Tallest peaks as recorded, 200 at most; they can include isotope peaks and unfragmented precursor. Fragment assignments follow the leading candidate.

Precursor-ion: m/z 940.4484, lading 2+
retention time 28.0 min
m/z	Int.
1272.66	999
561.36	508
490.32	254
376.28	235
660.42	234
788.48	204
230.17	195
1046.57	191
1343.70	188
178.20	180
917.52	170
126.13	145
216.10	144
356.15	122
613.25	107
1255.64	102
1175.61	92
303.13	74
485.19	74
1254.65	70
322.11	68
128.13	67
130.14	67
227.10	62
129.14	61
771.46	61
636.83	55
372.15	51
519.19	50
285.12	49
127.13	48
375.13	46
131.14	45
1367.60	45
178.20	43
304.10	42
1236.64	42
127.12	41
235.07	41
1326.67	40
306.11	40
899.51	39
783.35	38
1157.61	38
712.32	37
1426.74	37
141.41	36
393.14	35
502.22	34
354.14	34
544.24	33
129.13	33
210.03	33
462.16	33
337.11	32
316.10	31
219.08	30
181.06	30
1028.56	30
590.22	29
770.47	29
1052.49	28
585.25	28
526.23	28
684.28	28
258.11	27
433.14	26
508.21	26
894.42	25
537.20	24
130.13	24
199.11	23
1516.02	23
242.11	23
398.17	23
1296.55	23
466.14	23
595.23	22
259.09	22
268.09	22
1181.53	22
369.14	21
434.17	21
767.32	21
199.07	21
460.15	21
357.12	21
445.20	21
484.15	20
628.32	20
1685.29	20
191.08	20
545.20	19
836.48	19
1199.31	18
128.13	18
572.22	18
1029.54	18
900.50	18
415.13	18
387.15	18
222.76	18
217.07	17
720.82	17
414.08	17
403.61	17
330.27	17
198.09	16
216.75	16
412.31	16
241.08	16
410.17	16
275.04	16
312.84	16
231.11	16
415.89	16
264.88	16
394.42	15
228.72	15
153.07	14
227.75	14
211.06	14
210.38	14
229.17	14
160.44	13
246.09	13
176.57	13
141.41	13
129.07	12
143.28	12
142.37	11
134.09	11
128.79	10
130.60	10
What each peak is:
* 376.28 = y1+ +K[TMT6plex]
* 490.32 = y2+ +N
* 561.36 = y3+ +A
* 660.42 = y4+ +V
* 788.48 = y5+ +Q
* 917.52 = y6+ +E
* 1046.57 = y7+ +E
* 1175.61 = y8+ +E
* 1272.66 = y9+ +P
* 636.83 = y9++
* 1343.70 = y10+ +A
* 216.10 = b2+ +SQ
* 303.13 = b3+ +S
* 537.20 = b5+ +SM[Oxidation]
* 771.46 = y5-NH3+
* 899.51 = y6-H2O+
* 900.50 = y6-NH3+
* 1028.56 = y7-H2O+
* 1029.54 = y7-NH3+
* 1157.61 = y8-H2O+
* 1254.65 = y9-H2O+
* 1255.64 = y9-NH3+
* 628.32 = y9-NH3++
* 1326.67 = y10-NH3+
* 1426.74 = y11-CH4SO+
* 198.09 = b2-H2O+
* 199.07 = b2-NH3+
* 285.12 = b3-H2O+
* 372.15 = b4-H2O+
* 519.19 = b5-H2O+
* 544.24 = b6-CH4SO+
* 590.22 = b6-H2O+
* 191.08 = int. M[Oxidation]A-CO
* 199.11 = int. PE-CO
* 217.07 = int. SM[Oxidation]-H2O
* 219.08 = int. M[Oxidation]A
* 227.10 = int. PE
* 235.07 = int. SM[Oxidation]
* 241.08 = int. EE-H2O
* 258.11 = int. EQ
* 259.09 = int. EE
* 304.10 = int. SSM[Oxidation]-H2O
* 306.11 = int. SM[Oxidation]A
* 322.11 = int. SSM[Oxidation]
* 356.15 = int. PEE
* 369.14 = int. EEQ-H2O
* 387.15 = int. EEQ
* 393.14 = int. SSM[Oxidation]A
* 485.19 = int. PEEE
* 613.25 = int. PEEEQ
* 712.32 = int. PEEEQV
* 230.17 = tag ion
* 126.13 = tag reporter
* 127.12 = tag reporter
* 127.13 = tag reporter
* 128.13 = tag reporter
* 128.13 = tag reporter
* 129.13 = tag reporter
* 129.14 = tag reporter
* 130.13 = tag reporter
* 130.14 = tag reporter
* 131.14 = tag reporter
Likeliest peptide: SQSSM[Oxidation]APEEEQVANK[TMT6plex]
Assignment confidence: 99%
PTMs: oxidation on M5 and a TMT 6/10/11-plex tag on K15
Elemental formula: C73[13C]4H127N20[15N]O31S
Calculated monoisotopic mass: 1878.8832 Da
Precursor error: -0.5 ppm
Matched intensity: 77%
Bond coverage: 12 of 14
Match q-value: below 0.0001
Source protein: SWI/SNF-related matrix-associated actin-dependent regulator of chromatin subfamily E member 1 (Smarce1, O54941)
Organism: Mus musculus

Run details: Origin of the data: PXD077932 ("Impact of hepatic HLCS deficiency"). The sample was taken from Mus musculus. Recorded for this sample: run type: fraction series; material: liver; genotype: Hlcs floxed; time: 24 h fasted; tmt mix: eGFP-injected control and iCre-injected Hlcs liver knockout; fraction: 12. Peptides were generated by digestion with trypsin. How were the spectra acquired? On Orbitrap Fusion Lumos, using HCD.